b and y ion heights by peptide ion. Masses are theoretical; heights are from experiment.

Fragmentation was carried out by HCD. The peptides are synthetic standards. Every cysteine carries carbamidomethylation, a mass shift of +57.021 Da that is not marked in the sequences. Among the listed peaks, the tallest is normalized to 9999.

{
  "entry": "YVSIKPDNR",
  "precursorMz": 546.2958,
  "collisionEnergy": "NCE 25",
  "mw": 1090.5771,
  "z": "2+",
  "msms": [[175.119, 439, "y1"], [263.139, 2883, "b2"], [289.162, 8539, "y2"], [315.172, 648, "y5(2+)"], [350.171, 1941, "b3"], [371.714, 291, "y6(2+)"], [404.189, 106, "y3"], [415.230, 9999, "y7(2+)"], [463.255, 507, "b4"], [464.764, 1865, "y8(2+)"], [501.242, 5986, "y4"], [591.350, 508, "b5"], [629.337, 3418, "y5"], [688.403, 32, "b6"], [742.421, 1055, "y6"], [803.430, 4604, "b7"], [829.453, 5400, "y7"], [917.473, 68, "b8"], [928.521, 105, "y8"]]
}

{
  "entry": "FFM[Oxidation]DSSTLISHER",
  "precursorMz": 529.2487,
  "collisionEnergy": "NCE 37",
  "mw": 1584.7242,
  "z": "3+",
  "msms": [[175.119, 2362, "y1"], [221.114, 548, "y3(2+)"], [264.630, 732, "y4(2+)"], [295.144, 754, "b2"], [304.162, 1070, "y2"], [321.172, 431, "y5(2+)"], [377.714, 417, "y6(2+)"], [441.220, 1805, "y3"], [442.180, 174, "b3"], [471.754, 239, "y8(2+)"], [515.270, 232, "y9(2+)"], [528.253, 9999, "y4"], [557.206, 401, "b4"], [572.783, 580, "y10(2+)"], [641.337, 6747, "y5"], [644.238, 184, "b5"], [646.301, 453, "y11(2+)"], [754.421, 2780, "y6"], [855.468, 2191, "y7"], [942.500, 2275, "y8"], [1029.532, 1517, "y9"], [1144.559, 1872, "y10"]]
}

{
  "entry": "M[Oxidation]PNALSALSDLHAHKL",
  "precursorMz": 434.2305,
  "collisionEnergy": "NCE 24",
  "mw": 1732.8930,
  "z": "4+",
  "msms": [[132.102, 9999, "y1"], [245.095, 845, "b2"], [260.197, 4265, "y2"], [345.198, 303, "y9(3+)"], [359.138, 490, "b3"], [359.722, 1163, "y6(2+)"], [397.256, 441, "y3"], [417.235, 845, "y7(2+)"], [430.175, 8075, "b4"], [460.751, 6435, "y8(2+)"], [517.293, 7787, "y9(2+)"], [543.260, 1388, "b5"], [552.812, 5151, "y10(2+)"], [596.328, 8056, "y11(2+)"], [605.352, 428, "y5"], [630.292, 612, "b6"], [718.436, 5649, "y6"], [920.495, 649, "y8"], [1104.616, 648, "y10"]]
}

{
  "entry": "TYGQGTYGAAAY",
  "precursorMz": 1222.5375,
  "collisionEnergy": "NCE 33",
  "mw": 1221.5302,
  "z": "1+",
  "msms": [[265.118, 8695, "b2"], [322.140, 7738, "b3"], [450.198, 9999, "b4"], [507.220, 8041, "b5"], [615.277, 4404, "y6"]]
}

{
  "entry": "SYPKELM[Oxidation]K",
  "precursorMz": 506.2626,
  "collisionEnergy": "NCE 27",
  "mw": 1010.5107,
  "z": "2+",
  "msms": [[147.113, 228, "y1"], [251.103, 1396, "b2"], [294.148, 120, "y2"], [332.689, 31, "y5(2+)"], [348.155, 33, "b3"], [381.215, 9999, "y6(2+)"], [407.232, 153, "y3"], [433.210, 25, "b7(2+)"], [462.747, 422, "y7(2+)"], [476.250, 7, "b4"], [536.275, 283, "y4"], [605.293, 63, "b5"], [664.370, 233, "y5"], [718.377, 54, "b6"], [761.423, 3545, "y6"], [865.412, 84, "b7"], [924.486, 10, "y7"]]
}

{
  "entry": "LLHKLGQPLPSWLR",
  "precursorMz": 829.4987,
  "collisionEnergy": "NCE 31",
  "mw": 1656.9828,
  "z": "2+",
  "msms": [[175.119, 1256, "y1"], [227.175, 175, "b2"], [288.203, 357, "y2"], [364.234, 7836, "b3"], [474.282, 149, "y3"], [492.329, 4148, "b4"], [605.413, 4575, "b5"], [647.885, 2104, "y11(2+)"], [658.367, 3022, "y5"], [662.435, 1315, "b6"], [716.415, 7162, "y12(2+)"], [771.451, 217, "y6"], [772.957, 710, "y13(2+)"], [790.493, 3073, "b7"], [868.504, 9843, "y7"], [887.546, 146, "b8"], [996.562, 1780, "y8"], [1000.630, 774, "b9"], [1053.584, 9999, "y9"], [1166.668, 8930, "y10"], [1294.763, 3640, "y11"], [1431.822, 393, "y12"], [1483.878, 167, "b13"]]
}

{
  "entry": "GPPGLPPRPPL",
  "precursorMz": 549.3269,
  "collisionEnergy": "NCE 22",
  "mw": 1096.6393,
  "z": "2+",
  "msms": [[132.102, 126, "y1"], [155.081, 1351, "b2"], [252.134, 276, "b3"], [309.156, 332, "b4"], [326.207, 277, "y3"], [338.711, 106, "y6(2+)"], [395.253, 178, "y7(2+)"], [422.240, 7387, "b5"], [472.290, 736, "y9(2+)"], [483.780, 235, "b10(2+)"], [519.293, 175, "b6"], [520.816, 224, "y10(2+)"], [579.361, 277, "y5"], [676.414, 9999, "y6"], [772.446, 297, "b8"], [789.498, 203, "y7"], [846.520, 591, "y8"], [943.572, 3283, "y9"]]
}